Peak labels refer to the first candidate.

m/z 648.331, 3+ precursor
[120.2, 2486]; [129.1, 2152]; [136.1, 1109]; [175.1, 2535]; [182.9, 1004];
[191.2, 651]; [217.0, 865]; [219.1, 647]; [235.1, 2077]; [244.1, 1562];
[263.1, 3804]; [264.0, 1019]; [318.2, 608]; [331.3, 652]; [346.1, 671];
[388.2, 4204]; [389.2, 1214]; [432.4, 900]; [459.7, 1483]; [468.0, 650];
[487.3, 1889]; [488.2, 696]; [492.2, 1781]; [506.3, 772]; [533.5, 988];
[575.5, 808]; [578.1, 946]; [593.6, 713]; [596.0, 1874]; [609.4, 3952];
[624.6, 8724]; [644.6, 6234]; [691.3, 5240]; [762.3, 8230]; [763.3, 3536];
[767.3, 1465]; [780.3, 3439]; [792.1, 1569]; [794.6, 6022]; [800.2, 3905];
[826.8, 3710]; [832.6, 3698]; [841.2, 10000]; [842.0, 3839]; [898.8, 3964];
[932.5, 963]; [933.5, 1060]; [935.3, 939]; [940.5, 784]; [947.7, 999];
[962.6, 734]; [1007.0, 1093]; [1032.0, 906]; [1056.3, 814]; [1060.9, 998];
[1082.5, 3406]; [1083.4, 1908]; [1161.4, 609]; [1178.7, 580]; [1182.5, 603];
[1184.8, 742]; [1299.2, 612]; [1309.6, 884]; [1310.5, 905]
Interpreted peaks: 175.1: y1; 331.3: y3; 388.2: y4; 487.3: y5; 244.1: y5++; 691.3: y7; 346.1: y7++; 762.3: y8; 932.5: y10; 841.2: y17++; 898.8: y18++; 263.1: b2; 506.3: b9++; 1082.5: b10; 1309.6: b13; 235.1: a2; 136.1: Imm-Y; 389.2: y4 M+1; 488.2: y5 M+1; 763.3: y8 M+1; 1083.4: b10 M+1; 1310.5: b13 M+1
Possible identities: {"FDASYDRGVAVAGFVGVGR": "firm, 99%"}
Formula: C87H131N25O26 | Calculated monoisotopic mass: 1941.9697 Da | Backbone bonds with an ion: 11 of 18 | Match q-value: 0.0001 | Measured neutral mass: 1941.971 Da

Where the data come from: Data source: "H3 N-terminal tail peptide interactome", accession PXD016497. The specimen is from Xenopus laevis. Conditions of this sample: material: egg extract; extract: biotinylated H3.3 N-terminal tail peptide pull-down, streptavidin beads. Proteins were subjected to digestion with trypsin. How were the spectra acquired? On Orbitrap Fusion, using HCD. Fragment tolerance: 0.5 m/z.